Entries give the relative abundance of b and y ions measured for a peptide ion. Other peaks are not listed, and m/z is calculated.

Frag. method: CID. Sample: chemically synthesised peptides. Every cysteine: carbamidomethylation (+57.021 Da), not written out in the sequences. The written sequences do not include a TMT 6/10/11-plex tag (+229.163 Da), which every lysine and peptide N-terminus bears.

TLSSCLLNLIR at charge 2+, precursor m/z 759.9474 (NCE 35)
[
'288.203' '6' (y_2)
'314.711' '1' (y_5(2+))
'331.218' '47' (b_1)
'401.287' '16' (y_3)
'444.302' '43' (b_2)
'515.330' '20' (y_4)
'531.334' '32' (b_3)
'594.842' '8' (y_10(2+))
'618.366' '15' (b_4)
'628.414' '19' (y_5)
'741.498' '25' (y_6)
'778.397' '47' (b_5)
'891.481' '83' (b_6)
'901.529' '28' (y_7)
'988.561' '51' (y_8)
'1004.565' '56' (b_7)
'1075.593' '100' (y_9)
'1118.608' '54' (b_8)
'1188.677' '81' (y_10)
'1231.692' '54' (b_9)
'1344.776' '43' (b_10)
]

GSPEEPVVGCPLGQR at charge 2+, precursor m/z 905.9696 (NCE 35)
[
'287.192' '5' (b_1)
'360.199' '3' (y_3)
'374.224' '24' (b_2)
'471.276' '1' (b_3)
'541.792' '1' (y_10(2+))
'570.336' '17' (y_5)
'600.319' '32' (b_4)
'719.361' '2' (y_13(2+))
'729.362' '65' (b_5)
'730.366' '22' (y_6)
'762.877' '1' (y_14(2+))
'787.388' '35' (y_7)
'826.414' '6' (b_6)
'886.456' '17' (y_8)
'925.483' '20' (b_7)
'985.525' '3' (y_9)
'1024.551' '27' (b_8)
'1081.573' '11' (b_9)
'1082.578' '100' (y_10)
'1211.620' '28' (y_11)
'1241.603' '19' (b_10)
'1340.663' '4' (y_12)
'1437.715' '53' (y_13)
'1451.740' '7' (b_12)
'1508.762' '3' (b_13)
'1524.748' '7' (y_14)
'1636.820' '9' (b_14)
]

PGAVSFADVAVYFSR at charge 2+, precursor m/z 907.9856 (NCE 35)
[
'384.244' '14' (b_2)
'409.219' '2' (y_3)
'421.232' '1' (y_7(2+))
'455.282' '32' (b_3)
'554.350' '28' (b_4)
'572.283' '14' (y_4)
'587.798' '1' (y_10(2+))
'641.382' '14' (b_5)
'671.351' '6' (y_5)
'742.388' '11' (y_6)
'744.878' '1' (y_14(2+))
'788.450' '11' (b_6)
'841.457' '100' (y_7)
'859.488' '11' (b_7)
'956.484' '11' (y_8)
'974.514' '87' (b_8)
'1027.521' '15' (y_9)
'1073.583' '14' (b_9)
'1144.620' '20' (b_10)
'1174.589' '15' (y_10)
'1243.688' '22' (b_11)
'1261.621' '49' (y_11)
'1360.690' '19' (y_12)
'1406.752' '7' (b_12)
'1431.727' '6' (y_13)
'1488.748' '6' (y_14)
'1553.820' '2' (b_13)
'1640.852' '8' (b_14)
]

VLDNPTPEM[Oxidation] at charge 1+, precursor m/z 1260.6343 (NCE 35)
[
'392.149' '5' (y_3)
'442.323' '7' (b_2)
'557.350' '93' (b_3)
'590.249' '6' (y_5)
'671.393' '57' (b_4)
'704.292' '9' (y_6)
'768.445' '11' (b_5)
'819.319' '1' (y_7)
'869.493' '100' (b_6)
'932.403' '7' (y_8)
'966.546' '2' (b_7)
'1095.588' '54' (b_8)
]

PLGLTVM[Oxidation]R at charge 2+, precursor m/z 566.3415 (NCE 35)
[
'175.119' '19' (y_1)
'261.639' '100' (y_4(2+))
'322.154' '4' (y_2)
'327.223' '3' (b_1)
'421.223' '3' (y_3)
'440.307' '41' (b_2)
'497.328' '16' (b_3)
'522.270' '14' (y_4)
'610.413' '32' (b_4)
'635.354' '7' (y_5)
'692.376' '38' (y_6)
'711.460' '47' (b_5)
'805.460' '14' (y_7)
'810.529' '65' (b_6)
'957.564' '41' (b_7)
]

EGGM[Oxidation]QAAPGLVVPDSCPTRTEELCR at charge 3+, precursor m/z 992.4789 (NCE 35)
[
'448.234' '7' (y_3)
'577.276' '3' (y_4)
'704.819' '100' (y_11(2+))
'706.319' '27' (y_5)
'810.859' '7' (y_13(2+))
'819.387' '7' (b_6)
'860.393' '7' (y_14(2+))
'890.424' '17' (b_7)
'966.469' '10' (y_16(2+))
'1043.506' '20' (y_18(2+))
'1044.498' '10' (b_9)
'1114.544' '3' (y_20(2+))
'1200.080' '7' (b_21(2+))
'1256.651' '3' (b_11)
'1264.602' '7' (b_22(2+))
'1309.112' '3' (y_24(2+))
'1355.719' '7' (b_12)
'1567.799' '13' (b_14)
]